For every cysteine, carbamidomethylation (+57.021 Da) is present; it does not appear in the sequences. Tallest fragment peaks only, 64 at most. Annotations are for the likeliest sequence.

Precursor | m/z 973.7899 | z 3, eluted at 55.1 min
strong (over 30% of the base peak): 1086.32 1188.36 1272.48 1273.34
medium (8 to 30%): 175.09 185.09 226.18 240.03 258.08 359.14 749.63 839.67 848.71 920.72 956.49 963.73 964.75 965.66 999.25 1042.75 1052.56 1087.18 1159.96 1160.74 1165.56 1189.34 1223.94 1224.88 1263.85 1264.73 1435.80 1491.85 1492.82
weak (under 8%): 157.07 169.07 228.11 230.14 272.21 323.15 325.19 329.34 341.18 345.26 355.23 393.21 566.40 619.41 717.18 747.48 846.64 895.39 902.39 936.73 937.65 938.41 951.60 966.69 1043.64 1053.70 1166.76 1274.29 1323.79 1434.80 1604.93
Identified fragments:
* 393.21 = y3
* 846.64 = y15++
* 963.73 = y17++
* 999.25 = y18++
* 1042.75 = y19++
* 1086.32 = y20++
* 1159.96 = y21++
* 1188.36 = y22++
* 1223.94 = y23++
* 1272.48 = y24++
* 848.71 = y24+++
* 902.39 = y7-H2O
* 258.08 = b3-H2O
* 359.14 = b4-H2O
* 895.39 = a10
* 175.09 = y1 or b2
Top hit: SSTTPAGFSSASFTAGLGEENERLESMR
Assignment confidence: 0.90
PTMs: none
Monoisotopic mass: 2918.3352 Da
Precursor error: +4.3 ppm
Intensity explained: 41%
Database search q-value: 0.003
Protein match: Uncharacterized protein (Tb10.70.6640, Q38C99)
Observed mass: 2918.348 Da
Specificity: one end was not made by the enzyme

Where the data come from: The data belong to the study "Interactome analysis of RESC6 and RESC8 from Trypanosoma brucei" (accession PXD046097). Sample: Trypanosoma brucei. Sample details: strain: procyclic form 29-13; material: mitochondrial extract; extract: streptavidin pulldown of biotinylated proteins; genotype: RESC8-TurboID, RESC14 RNAi. The peptides come from proteins digested with trypsin. Which instrument and fragmentation? Orbitrap Fusion Lumos and HCD. The fragment scans are low resolution (about ±0.5 m/z).